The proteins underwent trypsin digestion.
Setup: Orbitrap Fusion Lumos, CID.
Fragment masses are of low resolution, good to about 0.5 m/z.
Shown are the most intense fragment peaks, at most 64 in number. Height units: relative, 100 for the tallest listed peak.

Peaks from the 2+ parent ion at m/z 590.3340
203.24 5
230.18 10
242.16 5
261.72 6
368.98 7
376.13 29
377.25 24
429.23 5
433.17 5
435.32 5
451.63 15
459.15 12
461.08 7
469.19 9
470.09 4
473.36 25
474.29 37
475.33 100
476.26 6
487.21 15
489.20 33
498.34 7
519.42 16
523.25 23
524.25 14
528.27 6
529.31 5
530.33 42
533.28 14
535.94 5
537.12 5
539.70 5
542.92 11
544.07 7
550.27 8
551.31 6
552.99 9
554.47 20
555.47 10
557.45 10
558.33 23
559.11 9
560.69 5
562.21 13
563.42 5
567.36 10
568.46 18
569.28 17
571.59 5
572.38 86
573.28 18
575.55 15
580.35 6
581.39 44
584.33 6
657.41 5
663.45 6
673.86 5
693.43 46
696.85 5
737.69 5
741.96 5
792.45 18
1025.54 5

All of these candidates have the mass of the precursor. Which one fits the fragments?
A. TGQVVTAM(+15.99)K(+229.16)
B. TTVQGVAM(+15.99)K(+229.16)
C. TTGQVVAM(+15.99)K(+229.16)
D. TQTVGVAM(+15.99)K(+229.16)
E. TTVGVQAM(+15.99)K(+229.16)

TTGQVVAM(+15.99)K(+229.16), choice C.

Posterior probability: 99%
Assigned peaks: y1 (376.13); y2 (523.25); y4 (693.43); y5 (792.45); y7^2 (489.20); b5 (487.21); b7 (657.41); b3-H2O (242.16); b5-H2O (469.19); a6 (558.33); precursor-H2O^2 (581.39)